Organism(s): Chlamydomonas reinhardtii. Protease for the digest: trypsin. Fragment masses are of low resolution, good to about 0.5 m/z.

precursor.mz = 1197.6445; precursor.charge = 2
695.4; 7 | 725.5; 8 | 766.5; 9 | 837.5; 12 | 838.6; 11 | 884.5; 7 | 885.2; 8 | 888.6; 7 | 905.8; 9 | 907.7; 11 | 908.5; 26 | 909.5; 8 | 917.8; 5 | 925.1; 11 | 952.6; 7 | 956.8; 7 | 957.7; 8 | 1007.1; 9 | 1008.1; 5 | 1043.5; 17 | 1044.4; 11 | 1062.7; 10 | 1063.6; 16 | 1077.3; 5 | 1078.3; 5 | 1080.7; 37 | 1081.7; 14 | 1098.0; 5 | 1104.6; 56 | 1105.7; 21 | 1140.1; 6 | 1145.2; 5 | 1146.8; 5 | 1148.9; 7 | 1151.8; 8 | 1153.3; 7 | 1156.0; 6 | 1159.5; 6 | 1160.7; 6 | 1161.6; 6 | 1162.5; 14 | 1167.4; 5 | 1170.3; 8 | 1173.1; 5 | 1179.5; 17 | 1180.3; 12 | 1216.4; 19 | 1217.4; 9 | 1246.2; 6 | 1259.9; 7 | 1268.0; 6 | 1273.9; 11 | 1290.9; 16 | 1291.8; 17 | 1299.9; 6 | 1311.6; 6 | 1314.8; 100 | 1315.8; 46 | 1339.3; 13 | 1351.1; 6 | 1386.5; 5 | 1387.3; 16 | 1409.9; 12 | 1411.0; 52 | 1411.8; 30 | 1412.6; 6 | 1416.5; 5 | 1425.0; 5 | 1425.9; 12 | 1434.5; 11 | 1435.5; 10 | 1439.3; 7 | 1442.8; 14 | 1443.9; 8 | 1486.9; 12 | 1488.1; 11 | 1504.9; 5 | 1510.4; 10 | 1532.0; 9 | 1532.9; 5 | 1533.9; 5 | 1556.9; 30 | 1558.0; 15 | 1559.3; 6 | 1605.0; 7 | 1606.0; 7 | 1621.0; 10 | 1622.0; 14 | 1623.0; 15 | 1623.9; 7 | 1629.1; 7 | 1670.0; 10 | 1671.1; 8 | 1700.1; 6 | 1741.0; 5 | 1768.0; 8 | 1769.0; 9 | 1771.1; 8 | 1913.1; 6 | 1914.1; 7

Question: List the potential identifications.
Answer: {"LALALGDALNQPLPVAAAANESFK": "99%"}

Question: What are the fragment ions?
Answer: y6 at 695.4, b8 at 725.5, y7 at 766.5, y8 at 837.5, y9 at 908.5, y9 isotope at 909.5, b10 at 952.6, b11-H2O at 1062.7, b11-NH3 at 1063.6, b11 at 1080.7, b11 isotope at 1081.7, y11 at 1104.6, b13-NH3 at 1273.9, b13 at 1290.9, y13 at 1314.8, y13 isotope at 1315.8, y14 at 1442.8, y14 isotope at 1443.9, b15 at 1486.9, b15 isotope at 1488.1, y15 at 1556.9, b17 at 1629.1, y16 at 1670.0, y16 isotope at 1671.1, b18 at 1700.1, y17 at 1741.0, b19 at 1771.1, y19 at 1913.1, y19 isotope at 1914.1

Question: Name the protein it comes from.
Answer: Uncharacterized protein (CHLRE_11g467617v5, A0A2K3D7G8), residues 249 to 272.

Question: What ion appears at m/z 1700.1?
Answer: m/z 1700.1 = b18; the first 18 residues (LALALGDALNQPLPVAAA), charge 1+.